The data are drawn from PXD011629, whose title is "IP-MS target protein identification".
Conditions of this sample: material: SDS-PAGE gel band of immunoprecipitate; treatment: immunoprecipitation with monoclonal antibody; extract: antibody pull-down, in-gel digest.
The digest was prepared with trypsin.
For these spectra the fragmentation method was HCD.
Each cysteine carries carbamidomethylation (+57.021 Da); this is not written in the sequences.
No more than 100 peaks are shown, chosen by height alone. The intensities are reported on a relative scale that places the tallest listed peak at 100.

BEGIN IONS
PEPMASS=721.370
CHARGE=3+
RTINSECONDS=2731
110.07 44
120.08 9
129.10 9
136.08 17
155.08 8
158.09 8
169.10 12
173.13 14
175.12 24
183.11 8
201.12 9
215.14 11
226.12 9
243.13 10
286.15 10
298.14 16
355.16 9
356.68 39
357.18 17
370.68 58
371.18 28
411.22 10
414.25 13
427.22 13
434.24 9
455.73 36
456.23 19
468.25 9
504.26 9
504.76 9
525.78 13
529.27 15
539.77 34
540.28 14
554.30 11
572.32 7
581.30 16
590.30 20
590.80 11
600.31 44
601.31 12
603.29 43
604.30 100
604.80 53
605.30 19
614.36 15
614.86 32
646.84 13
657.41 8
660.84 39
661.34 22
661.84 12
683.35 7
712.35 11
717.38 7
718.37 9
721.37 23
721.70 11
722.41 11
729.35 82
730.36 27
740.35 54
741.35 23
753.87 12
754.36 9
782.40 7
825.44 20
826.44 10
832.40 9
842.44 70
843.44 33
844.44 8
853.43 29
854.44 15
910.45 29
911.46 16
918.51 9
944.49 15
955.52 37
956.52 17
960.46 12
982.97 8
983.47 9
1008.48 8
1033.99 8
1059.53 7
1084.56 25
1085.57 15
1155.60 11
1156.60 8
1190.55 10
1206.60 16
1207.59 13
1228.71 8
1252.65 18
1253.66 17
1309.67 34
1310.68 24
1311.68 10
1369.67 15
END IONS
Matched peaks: 175.12 is y1 +R, 414.25 is y4 +PAA, 529.27 is y5 +S(+27.99), 600.31 is y6 +A, 729.35 is y7 +E, 842.44 is y8 +L, 955.52 is y9 +L, 1084.56 is y10 +E, 1155.60 is y11 +A, 1252.65 is y12 +P, 1309.67 is y13 +G, 286.15 is b2 +RE, 603.29 is b5 +PYG, 740.35 is b6 +H, 370.68 is b6(2+), 853.43 is b7 +L, 427.22 is b7(2+), 910.45 is b8 +G, 455.73 is b8(2+), 504.26 is b9(2+) +P, 539.77 is b10(2+) +A, 604.30 is b11(2+) +E, 660.84 is b12(2+) +L, 717.38 is b13(2+) +L, 158.09 is y1-NH3, 1190.55 is b11-NH3, 712.35 is a6, 825.44 is a7, 721.37 is parent(3+), 155.08 is internal GP, 169.10 is internal PA, 215.14 is internal EL-CO, 226.12 is internal GPA, 243.13 is internal EL, 298.14 is internal PAE, 355.16 is internal GPAE, 411.22 is internal PAEL, 110.07 is imm H, 136.08 is imm Y, 371.18 is b6(2+)+i, 456.23 is b8(2+)+i, 504.76 is b9(2+)+i, 540.28 is b10(2+)+i, 601.31 is y6+i, 604.80 is b11(2+)+i, 605.30 is b11(2+)+2i, 661.34 is b12(2+)+i, 661.84 is b12(2+)+2i, 721.70 is parent(3+)+i, 730.36 is y7+i, 741.35 is b6+i, 826.44 is a7+i, 843.44 is y8+i, 844.44 is y8+2i, 854.44 is b7+i, 911.46 is b8+i, 956.52 is y9+i, 1085.57 is y10+i, 1156.60 is y11+i, 1253.66 is y12+i, 1310.68 is y13+i, 1311.68 is y13+2i
Possible identities:
1) REPYGHLGPAELLEAS(+27.99)PAAR - 90%
Modified residues: formylation on S16
Chemical formula: C95H148N28O30
Theoretical neutral mass: 2161.0916 Da
Intensity explained: 76%
Organism: Homo sapiens
Precursor neutral mass: 2161.088 Da
Order not shown by the fragments: R1-E2, P3-G5, P17-A19